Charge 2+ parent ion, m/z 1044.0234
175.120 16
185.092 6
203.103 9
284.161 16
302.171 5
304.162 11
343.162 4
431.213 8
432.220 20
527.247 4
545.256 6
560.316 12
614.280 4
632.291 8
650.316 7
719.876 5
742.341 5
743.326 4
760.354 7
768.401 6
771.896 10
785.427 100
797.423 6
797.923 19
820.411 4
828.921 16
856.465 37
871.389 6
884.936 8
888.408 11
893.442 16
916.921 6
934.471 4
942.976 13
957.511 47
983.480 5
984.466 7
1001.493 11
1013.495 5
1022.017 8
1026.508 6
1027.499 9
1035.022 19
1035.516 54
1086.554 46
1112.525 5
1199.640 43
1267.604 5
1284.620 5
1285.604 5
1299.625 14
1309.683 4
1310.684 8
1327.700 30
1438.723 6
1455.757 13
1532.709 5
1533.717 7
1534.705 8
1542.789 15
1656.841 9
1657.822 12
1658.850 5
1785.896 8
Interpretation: TTVENSQQLETAPQKQER - high
Formula: C85H143N27O34 | Theoretical neutral mass: 2086.0291 Da | Error: +1.5 ppm | Explained intensity: 87% | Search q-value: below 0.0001 | Source protein: Uroporphyrinogen-III C-methyltransferase (hemX, A0A6L9JIF1) | Taxon: Photorhabdus laumondii | Residues the ladder does not order: P13-Q14
Labelled peaks:
- y_1, 175.120
- b_2-H2O, 185.092
- b_2, 203.103
- b_3-H2O, 284.161
- b_3, 302.171
- y_2, 304.162
- VEN internal, 343.162
- b_4, 431.213
- y_3, 432.220
- b_5-H2O, 527.247
- b_5, 545.256
- y_4, 560.316
- b_6-H2O, 614.280
- b_6, 632.291
- y_12-NH3++, 719.876
- b_7-H2O, 742.341
- b_7-NH3, 743.326
- b_7, 760.354
- y_6-NH3, 768.401
- y_13++, 771.896
- y_6, 785.427
- y_14-NH3++, 820.411
- y_14++, 828.921
- y_7, 856.465
- b_8-NH3, 871.389
- y_15-NH3++, 884.936
- b_8, 888.408
- y_15++, 893.442
- y_16-NH3++, 934.471
- y_16++, 942.976
- y_8, 957.511
- b_9-H2O, 983.480
- b_9-NH3, 984.466
- b_9, 1001.493
- precursor-H2O++, 1035.022
- precursor-NH3++, 1035.516
- y_9, 1086.554
- b_10-H2O, 1112.525
- y_10, 1199.640
- b_12-H2O, 1284.620
- b_12-NH3, 1285.604
- y_11-H2O, 1309.683
- y_11-NH3, 1310.684
- y_11, 1327.700
- y_12-NH3, 1438.723
- y_12, 1455.757
- y_13, 1542.789
- y_14, 1656.841
- y_14 isotope, 1657.822
- y_14 2nd isotope, 1658.850

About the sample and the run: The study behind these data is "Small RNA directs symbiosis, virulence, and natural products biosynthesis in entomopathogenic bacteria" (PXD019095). The sample was prepared from Photorhabdus laumondii. Digestion: trypsin. Instrument of acquisition: Q Exactive.